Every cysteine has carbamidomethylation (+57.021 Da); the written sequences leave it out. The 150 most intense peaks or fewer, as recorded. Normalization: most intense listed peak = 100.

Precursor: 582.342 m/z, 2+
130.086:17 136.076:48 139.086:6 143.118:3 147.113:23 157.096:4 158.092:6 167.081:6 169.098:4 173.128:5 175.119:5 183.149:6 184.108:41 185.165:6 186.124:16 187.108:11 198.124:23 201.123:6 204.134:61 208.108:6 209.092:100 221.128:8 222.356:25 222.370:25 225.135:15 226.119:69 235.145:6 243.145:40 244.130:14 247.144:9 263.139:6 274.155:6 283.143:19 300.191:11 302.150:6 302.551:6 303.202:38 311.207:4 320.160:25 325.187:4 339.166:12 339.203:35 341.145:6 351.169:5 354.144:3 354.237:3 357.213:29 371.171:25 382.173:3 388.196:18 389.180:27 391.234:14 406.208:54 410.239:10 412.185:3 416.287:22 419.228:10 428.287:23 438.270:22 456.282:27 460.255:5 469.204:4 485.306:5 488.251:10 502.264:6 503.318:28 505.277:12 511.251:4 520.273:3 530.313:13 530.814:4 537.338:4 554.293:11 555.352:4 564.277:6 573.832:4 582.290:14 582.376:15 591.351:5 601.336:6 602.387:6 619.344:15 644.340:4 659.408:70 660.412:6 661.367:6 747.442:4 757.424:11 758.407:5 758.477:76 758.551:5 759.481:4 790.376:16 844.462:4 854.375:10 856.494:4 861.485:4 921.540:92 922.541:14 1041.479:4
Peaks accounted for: y1 = 147.113 | y2 = 204.134 | y3 = 303.202 | y4 = 416.287 | y5 = 503.318 | y6 = 602.387 | y7 = 659.408 | y8 = 758.477 | y9 = 921.540 | b2 = 243.145 | b3 = 406.208 | b4 = 505.277 | b6 = 661.367 | b8 = 861.485 | y1-NH3 = 130.086 | y2-H2O = 186.124 | y2-NH3 = 187.108 | y5-H2O = 485.306 | b2-H2O = 225.135 | b2-NH3 = 226.119 | b3-H2O = 388.196 | b3-NH3 = 389.180 | b4-NH3 = 488.251 | b6-NH3 = 644.340 | b8-NH3 = 844.462 | precursor-NH3++ = 573.832 | int VG = 157.096 | int SL-CO = 173.128 | int SL = 201.123 | int YV-CO = 235.145 | int GVS = 244.130 | int YV = 263.139 | int VSL = 300.191 | int YVG = 320.160 | int GVSL = 357.213 | int KYV = 391.234 | int YVGV = 419.228 | imm Y = 136.076 | y7 13C = 660.412 | y8 13C = 759.481 | y9 13C = 922.541
Interpretation: NKYVGVSLVGK (almost certain, 99%)
Molecular formula: C53H90N14O15 | Explained intensity: 58% | Cleavages seen: 9 of 10 | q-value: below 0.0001 | Order taken from the database: N1-K2

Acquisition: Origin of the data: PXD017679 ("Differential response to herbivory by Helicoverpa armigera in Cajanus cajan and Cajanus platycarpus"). The sample originates from Cajanus cajan. Sample conditions: material: leaf. Protease for the digest: trypsin. MS used: Q Exactive HF.